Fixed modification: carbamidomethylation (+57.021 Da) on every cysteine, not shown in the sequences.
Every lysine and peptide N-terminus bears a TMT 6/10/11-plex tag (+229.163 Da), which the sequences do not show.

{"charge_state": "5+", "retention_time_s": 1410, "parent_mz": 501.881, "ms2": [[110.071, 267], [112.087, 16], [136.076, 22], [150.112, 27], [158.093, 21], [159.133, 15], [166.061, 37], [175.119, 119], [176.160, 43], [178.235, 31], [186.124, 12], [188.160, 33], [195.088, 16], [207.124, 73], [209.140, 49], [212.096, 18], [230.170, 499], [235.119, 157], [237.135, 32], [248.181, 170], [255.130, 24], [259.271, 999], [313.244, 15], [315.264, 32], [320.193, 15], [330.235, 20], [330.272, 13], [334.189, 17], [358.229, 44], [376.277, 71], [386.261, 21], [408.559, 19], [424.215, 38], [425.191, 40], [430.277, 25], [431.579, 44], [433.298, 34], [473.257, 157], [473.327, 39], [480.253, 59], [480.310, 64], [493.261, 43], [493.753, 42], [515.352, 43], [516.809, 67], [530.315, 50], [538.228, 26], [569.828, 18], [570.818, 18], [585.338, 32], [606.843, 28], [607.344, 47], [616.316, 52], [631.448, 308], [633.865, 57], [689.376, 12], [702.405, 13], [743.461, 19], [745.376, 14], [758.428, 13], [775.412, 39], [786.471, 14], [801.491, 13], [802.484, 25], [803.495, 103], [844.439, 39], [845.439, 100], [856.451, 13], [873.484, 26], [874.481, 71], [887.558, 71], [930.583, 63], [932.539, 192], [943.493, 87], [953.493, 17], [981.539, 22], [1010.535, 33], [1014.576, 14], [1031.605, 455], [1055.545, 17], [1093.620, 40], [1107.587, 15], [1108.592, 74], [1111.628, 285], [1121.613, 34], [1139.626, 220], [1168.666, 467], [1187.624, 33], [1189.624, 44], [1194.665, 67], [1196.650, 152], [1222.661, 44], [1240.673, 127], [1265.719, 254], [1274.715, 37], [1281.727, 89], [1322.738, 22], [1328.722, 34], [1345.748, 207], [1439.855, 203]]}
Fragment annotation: 110.071 (immonium H); 112.087 (immonium R-NH3); 158.093 (y1-NH3); 175.119 (y1); 230.170 (cleaved tag); 330.235 (a1); 334.189 (int(PHV)); 358.229 (b1); 473.257 (b2); 515.352 (y2-NH3); 530.315 (int(DGK)); 631.448 (y3); 786.471 (y5-NH3); 803.495 (y5); 932.539 (y6); 1014.576 (y7-NH3); 1031.605 (y7); 1111.628 (a6); 1121.613 (b6-H2O); 1139.626 (b6); 1168.666 (y8); 1222.661 (b7-H2O); 1240.673 (b7); 1265.719 (y9)
Peptide call: QDGKDHTPHVEGDVKR
Chance of being right: 0.99
Elemental formula: C99[13C]12H180N29[15N]3O33
Theoretical neutral mass: 2504.3704 Da
Intensity explained: 46%
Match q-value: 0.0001
Taxon: Bacillus subtilis
Observed mass: 2504.369 Da
Order not fixed by the main ion series: G3-H6, G12-D13, V14-K15

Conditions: Species of origin: Bacillus subtilis PY79. Conditions of this sample: strain: PY79; material: mature spores; extract: high pH reversed-phase peptide fraction; fraction: 3. The proteins underwent trypsin digestion. Acquired on Orbitrap Fusion.